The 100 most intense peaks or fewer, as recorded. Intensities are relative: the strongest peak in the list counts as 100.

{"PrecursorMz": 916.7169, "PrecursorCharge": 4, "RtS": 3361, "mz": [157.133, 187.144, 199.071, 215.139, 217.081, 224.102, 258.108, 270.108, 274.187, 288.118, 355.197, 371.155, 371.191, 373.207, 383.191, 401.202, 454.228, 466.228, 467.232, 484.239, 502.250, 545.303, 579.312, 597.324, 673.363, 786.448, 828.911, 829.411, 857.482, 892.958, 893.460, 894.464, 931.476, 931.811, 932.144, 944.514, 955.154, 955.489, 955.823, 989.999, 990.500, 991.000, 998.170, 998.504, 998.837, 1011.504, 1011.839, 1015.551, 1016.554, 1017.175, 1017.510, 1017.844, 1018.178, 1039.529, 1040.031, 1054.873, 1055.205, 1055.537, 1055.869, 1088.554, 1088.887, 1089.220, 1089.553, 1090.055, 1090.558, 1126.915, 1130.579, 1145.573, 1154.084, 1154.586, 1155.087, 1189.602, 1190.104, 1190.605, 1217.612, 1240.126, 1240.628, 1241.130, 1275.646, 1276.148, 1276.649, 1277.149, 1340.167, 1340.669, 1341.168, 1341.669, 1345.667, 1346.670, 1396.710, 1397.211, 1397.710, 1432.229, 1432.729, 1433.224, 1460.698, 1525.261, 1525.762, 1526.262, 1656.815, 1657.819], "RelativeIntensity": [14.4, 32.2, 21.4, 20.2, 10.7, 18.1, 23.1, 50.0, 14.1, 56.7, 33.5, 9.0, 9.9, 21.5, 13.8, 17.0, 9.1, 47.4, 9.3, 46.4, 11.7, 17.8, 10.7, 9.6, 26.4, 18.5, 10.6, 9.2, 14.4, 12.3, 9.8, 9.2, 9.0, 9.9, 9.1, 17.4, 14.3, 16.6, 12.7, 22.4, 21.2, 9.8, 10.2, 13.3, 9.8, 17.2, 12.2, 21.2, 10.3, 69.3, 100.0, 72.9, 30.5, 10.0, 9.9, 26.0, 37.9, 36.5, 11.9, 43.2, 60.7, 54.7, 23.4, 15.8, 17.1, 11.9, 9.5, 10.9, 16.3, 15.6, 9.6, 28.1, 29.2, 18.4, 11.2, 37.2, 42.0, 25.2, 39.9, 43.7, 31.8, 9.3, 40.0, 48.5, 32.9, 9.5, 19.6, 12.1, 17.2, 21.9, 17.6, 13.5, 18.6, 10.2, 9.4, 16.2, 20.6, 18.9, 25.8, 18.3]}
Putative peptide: ESAITIGEALEATAQTVGHKPVDQSDASAIQAAEVR (99%)
Monoisotopic mass: 3662.8388 Da
Matched intensity: 90%
Bond coverage: 28 of 35
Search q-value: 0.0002
Source protein: SMP domain-containing protein (PM24, I1LE41)
Taxon: Glycine max
Precursor neutral mass: 3662.838 Da
Residues the ladder does not order: E1-S2, Q15-T16, G18-H19, P21-V22, A32-E34, V35-R36
Matched peaks: 274.187 (y(2)) | 545.303 (y(5)) | 673.363 (y(6)) | 786.448 (y(7)) | 857.482 (y(8)) | 944.514 (y(9)) | 1015.551 (y(10)) | 1130.579 (y(11)) | 1217.612 (y(12)) | 1345.667 (y(13)) | 1460.698 (y(14)) | 1656.815 (y(16)) | 828.911 (y(16)^2) | 892.958 (y(17)^2) | 989.999 (y(19)^2) | 1039.529 (y(20)^2) | 1154.084 (y(22)^2) | 1189.602 (y(23)^2) | 1240.126 (y(24)^2) | 1275.646 (y(25)^2) | 1340.167 (y(26)^2) | 1396.710 (y(27)^2) | 931.476 (y(27)^3) | 1432.229 (y(28)^2) | 955.154 (y(28)^3) | 998.170 (y(29)^3) | 1525.261 (y(30)^2) | 1017.175 (y(30)^3) | 1054.873 (y(31)^3) | 1088.554 (y(32)^3) | 217.081 (b(2)) | 288.118 (b(3)) | 401.202 (b(4)) | 502.250 (b(5)) | 1145.573 (y(22)-NH3^2) | 199.071 (b(2)-H2O) | 270.108 (b(3)-H2O) | 383.191 (b(4)-H2O) | 484.239 (b(5)-H2O) | 597.324 (b(6)-H2O) | 373.207 (a(4)) | 187.144 (int IT-CO) | 215.139 (int IT) | 258.108 (int GEA) | 371.191 (int IGEA) | 829.411 (y(16)^2 isotope) | 893.460 (y(17)^2 isotope) | 931.811 (y(27)^3 isotope) | 932.144 (y(27)^3 2nd isotope) | 955.489 (y(28)^3 isotope) | 955.823 (y(28)^3 2nd isotope) | 990.500 (y(19)^2 isotope) | 991.000 (y(19)^2 2nd isotope) | 998.504 (y(29)^3 isotope) | 998.837 (y(29)^3 2nd isotope) | 1016.554 (y(10) isotope) | 1017.510 (y(30)^3 isotope) | 1017.844 (y(30)^3 2nd isotope) | 1018.178 (y(30)^3 3rd isotope) | 1040.031 (y(20)^2 isotope) | 1055.205 (y(31)^3 isotope) | 1055.537 (y(31)^3 2nd isotope) | 1055.869 (y(31)^3 3rd isotope) | 1088.887 (y(32)^3 isotope) | 1089.220 (y(32)^3 2nd isotope) | 1089.553 (y(32)^3 3rd isotope) | 1154.586 (y(22)^2 isotope) | 1155.087 (y(22)^2 2nd isotope) | 1190.104 (y(23)^2 isotope) | 1190.605 (y(23)^2 2nd isotope) | 1240.628 (y(24)^2 isotope) | 1241.130 (y(24)^2 2nd isotope) | 1276.148 (y(25)^2 isotope) | 1276.649 (y(25)^2 2nd isotope) | 1277.149 (y(25)^2 3rd isotope) | 1340.669 (y(26)^2 isotope) | 1341.168 (y(26)^2 2nd isotope) | 1341.669 (y(26)^2 3rd isotope) | 1346.670 (y(13) isotope) | 1397.211 (y(27)^2 isotope) | 1397.710 (y(27)^2 2nd isotope) | 1432.729 (y(28)^2 isotope) | 1433.224 (y(28)^2 2nd isotope) | 1525.762 (y(30)^2 isotope) | 1526.262 (y(30)^2 2nd isotope) | 1657.819 (y(16) isotope)

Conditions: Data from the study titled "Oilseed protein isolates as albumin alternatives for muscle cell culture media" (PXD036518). Alkaline extraction (pH 12.5), acid precipitation (pH 4.5), resolubilization at pH 7.2, 3 kDa ultrafiltration; DTT/IAA, S-trap trypsin digestion; nanoLC C18 100-min gradient, Orbitrap Exploris 480 DDA. Recorded for this sample: organism: Glycine max; material: soybean protein isolate; extract: alkaline extraction, acid precipitation, soluble at pH 7.2, ultrafiltration 3 kDa. Digestion protease: trypsin. The measurements used Orbitrap Exploris 480 as the mass spectrometer and HCD for fragmentation.